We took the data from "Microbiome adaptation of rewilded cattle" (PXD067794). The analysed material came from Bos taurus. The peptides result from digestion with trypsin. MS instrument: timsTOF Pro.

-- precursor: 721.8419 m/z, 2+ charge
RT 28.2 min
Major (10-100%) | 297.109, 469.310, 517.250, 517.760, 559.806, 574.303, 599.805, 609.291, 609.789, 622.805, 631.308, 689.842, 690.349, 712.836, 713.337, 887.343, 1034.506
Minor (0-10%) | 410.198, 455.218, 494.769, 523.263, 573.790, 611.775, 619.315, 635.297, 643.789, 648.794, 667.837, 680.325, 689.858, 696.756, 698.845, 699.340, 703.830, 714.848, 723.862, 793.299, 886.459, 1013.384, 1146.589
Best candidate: IKVQSSQDM[+15.9949]LDY
Confidence in the match: confident
Formula: C61H99N15O23S
Monoisotopic mass: 1441.6759 Da
Error: -4.6 ppm
Backbone bonds with an ion: 6 of 11
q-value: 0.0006
Precursor neutral mass: 1441.669 Da
Specificity: one end was not made by the enzyme
Order not fixed by the main ion series: I1-Q4, S6-D8
Fragment annotation: 297.109 = y2 | 410.198 = y3 | 887.343 = y7 | 469.310 = b4 | 886.459 = b8 | 517.250 = b9 2+ | 1146.589 = b10 | 573.790 = b10 2+ | 631.308 = b11 2+ | 622.805 = b11-NH3 2+ | 689.842 = prec-CH4SO 2+ | 712.836 = prec-H2O 2+ | 713.337 = prec-NH3 2+ | 690.349 = prec-CH4SO 2+ isotope